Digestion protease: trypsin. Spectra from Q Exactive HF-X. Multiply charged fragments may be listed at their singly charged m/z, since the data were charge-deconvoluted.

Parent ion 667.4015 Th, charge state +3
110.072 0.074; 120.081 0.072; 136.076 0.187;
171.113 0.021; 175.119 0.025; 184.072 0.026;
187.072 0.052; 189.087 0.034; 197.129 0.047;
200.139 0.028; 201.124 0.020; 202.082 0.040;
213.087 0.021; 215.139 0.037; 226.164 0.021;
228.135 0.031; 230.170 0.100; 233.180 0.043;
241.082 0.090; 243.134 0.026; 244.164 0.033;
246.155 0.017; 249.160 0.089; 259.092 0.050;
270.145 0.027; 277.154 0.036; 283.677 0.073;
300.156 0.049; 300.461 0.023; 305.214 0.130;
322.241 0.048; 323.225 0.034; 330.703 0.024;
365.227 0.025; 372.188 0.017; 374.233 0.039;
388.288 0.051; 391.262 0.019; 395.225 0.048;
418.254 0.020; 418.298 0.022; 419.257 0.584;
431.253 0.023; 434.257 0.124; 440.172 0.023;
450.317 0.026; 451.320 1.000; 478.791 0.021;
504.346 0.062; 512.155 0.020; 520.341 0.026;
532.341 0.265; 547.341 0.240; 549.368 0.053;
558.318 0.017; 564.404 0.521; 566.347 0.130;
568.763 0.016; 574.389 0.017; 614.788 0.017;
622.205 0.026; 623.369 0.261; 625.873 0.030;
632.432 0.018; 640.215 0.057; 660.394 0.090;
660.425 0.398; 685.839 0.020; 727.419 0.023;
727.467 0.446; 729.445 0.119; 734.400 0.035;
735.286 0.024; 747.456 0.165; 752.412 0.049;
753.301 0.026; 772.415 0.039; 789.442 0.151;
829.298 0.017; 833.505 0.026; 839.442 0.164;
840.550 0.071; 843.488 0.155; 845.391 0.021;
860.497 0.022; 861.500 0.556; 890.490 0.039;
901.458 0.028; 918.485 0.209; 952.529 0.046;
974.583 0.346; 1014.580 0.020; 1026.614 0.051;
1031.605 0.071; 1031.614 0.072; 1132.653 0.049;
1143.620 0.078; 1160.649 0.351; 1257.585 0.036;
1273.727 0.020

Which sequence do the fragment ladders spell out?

The uncharged mass of the precursor at m/z 667.4015 (3+) is 1999.183 Da.

y ladder, read from the C-terminal end, beginning with water plus a proton (19.018):
y1 451.320: +432.302 = K(+304.21)
y2 564.404: +113.084 = L/I
y3 727.467: +163.063 = Y
y4 840.550: +113.083 = L/I
y? 1026.614: +186.064 = a gap consistent with W, or A + D, or E + G
From the final y ion to the full peptide (MH+): 973.58 = a gap, left open

The b ions, taken from the N-terminus, build up from a proton (1.007):
b1 434.257: +433.250 = E with the terminal +304.21
b2 547.341: +113.084 = L/I
b3 660.425: +113.084 = L/I
b4 747.456: +87.031 = S
b5 861.500: +114.044 = N
b6 974.583: +113.083 = L/I
b7 1031.605: +57.022 = G
b8 1160.649: +129.044 = E
b9 1273.727: +113.078 = L/I
MH+ minus water minus the last b ion: 708.45 = a gap, left open

We match the spectrum to (tmtpro)-ELLSNLGEIYLK(tmtpro), calculated mass 1999.185 Da. Note that the steps do not separate L from I.

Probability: 0.99
Ions assigned: 136.076 (Imm-Y), 171.113 (internal LG), 184.072 (internal SN-H2O), 187.072 (internal GE), 200.139 (internal NL-CO), 201.124 (internal LS), 202.082 (internal SN), 215.139 (internal EI-CO), 226.164 (y(1)^2), 228.135 (internal NL), 243.134 (internal EI), 249.160 (internal IY-CO), 277.154 (internal IY), 300.156 (internal LGE), 305.214 (tag ion), 372.188 (internal SNLG), 434.257 (b(1)), 451.320 (y(1)), 547.341 (b(2)), 564.404 (y(2)), 632.432 (a(3)), 660.425 (b(3)), 727.467 (y(3)), 729.445 (b(4)-H2O), 747.456 (b(4)), 833.505 (a(5)), 840.550 (y(4)), 843.488 (b(5)-H2O), 861.500 (b(5)), 974.583 (b(6)), 1014.580 (b(7)-NH3), 1026.614 (y(6)), 1031.605 (b(7)), 1132.653 (a(8)), 1143.620 (b(8)-NH3), 1160.649 (b(8)), 1273.727 (b(9))